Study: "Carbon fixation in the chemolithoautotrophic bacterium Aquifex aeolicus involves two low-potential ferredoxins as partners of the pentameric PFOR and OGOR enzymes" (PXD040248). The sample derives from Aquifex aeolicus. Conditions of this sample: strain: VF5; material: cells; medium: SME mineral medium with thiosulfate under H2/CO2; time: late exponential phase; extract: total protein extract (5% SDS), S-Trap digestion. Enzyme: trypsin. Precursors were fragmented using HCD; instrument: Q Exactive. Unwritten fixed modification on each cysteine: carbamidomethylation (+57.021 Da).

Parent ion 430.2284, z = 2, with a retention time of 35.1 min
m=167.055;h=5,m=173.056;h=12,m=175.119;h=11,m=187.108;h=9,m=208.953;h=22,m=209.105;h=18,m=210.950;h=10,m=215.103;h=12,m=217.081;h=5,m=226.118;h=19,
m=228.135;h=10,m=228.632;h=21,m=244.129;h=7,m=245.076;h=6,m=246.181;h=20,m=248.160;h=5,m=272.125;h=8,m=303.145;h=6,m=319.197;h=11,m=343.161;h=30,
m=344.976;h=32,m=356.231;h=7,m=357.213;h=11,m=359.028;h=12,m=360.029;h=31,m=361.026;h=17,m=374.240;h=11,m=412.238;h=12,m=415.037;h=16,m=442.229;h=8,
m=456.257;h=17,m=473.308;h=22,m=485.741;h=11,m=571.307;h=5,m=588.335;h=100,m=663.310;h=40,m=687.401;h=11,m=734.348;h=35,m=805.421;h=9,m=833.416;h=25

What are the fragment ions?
[(173.06, "b2+"), (244.13, "a3+"), (246.18, "y2+"), (272.13, "b3+"), (343.16, "DVQ internal"), (356.23, "y3-H2O+"), (357.21, "y3-NH3+"), (374.24, "y3+"), (442.23, "VDVQ internal"), (473.31, "y4+"), (571.31, "y5-NH3+"), (588.34, "y5+"), (687.40, "y6+")]

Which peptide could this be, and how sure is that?
- N[+0.9840]GVDVQVK | almost certain

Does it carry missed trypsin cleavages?
No site was missed.

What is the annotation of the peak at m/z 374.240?
m/z 374.240 is labelled y3+, which refers to the last 3 residues (QVK), charge 1+.

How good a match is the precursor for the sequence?
Theory gives m/z 430.2296; the error is then -2.8 ppm.

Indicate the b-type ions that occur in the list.
b2 and b3.